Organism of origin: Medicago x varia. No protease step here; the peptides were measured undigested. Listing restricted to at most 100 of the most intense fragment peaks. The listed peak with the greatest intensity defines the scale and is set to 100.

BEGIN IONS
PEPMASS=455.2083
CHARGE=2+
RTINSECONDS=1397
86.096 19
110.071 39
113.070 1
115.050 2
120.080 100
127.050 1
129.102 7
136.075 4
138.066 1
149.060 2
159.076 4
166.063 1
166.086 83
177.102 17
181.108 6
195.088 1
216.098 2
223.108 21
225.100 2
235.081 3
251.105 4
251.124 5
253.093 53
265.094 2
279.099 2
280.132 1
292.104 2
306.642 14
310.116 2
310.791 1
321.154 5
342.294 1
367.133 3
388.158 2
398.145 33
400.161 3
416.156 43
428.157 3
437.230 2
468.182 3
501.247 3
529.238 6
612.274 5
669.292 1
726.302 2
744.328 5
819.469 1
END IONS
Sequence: HDYLTGGF
Assignment confidence: 0.99
Calculated monoisotopic mass: 908.4028 Da | Share of listed intensity explained: 85% | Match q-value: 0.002 | Residues whose order the peaks leave open: H1-D2
Annotation:
* 86.096 = L/I immonium
* 110.071 = H immonium
* 115.050 = int GG
* 120.080 = F immonium
* 136.075 = Y immonium
* 159.076 = int TG
* 166.086 = y1
* 216.098 = int TGG
* 223.108 = y2
* 225.100 = a2
* 235.081 = b2-H2O
* 253.093 = b2
* 279.099 = int DY
* 280.132 = y3
* 306.642 = b5-H2O++
* 388.158 = a3
* 398.145 = b3-H2O
* 416.156 = b3
* 501.247 = a4
* 529.238 = b4
* 612.274 = b5-H2O
* 669.292 = b6-H2O
* 744.328 = b7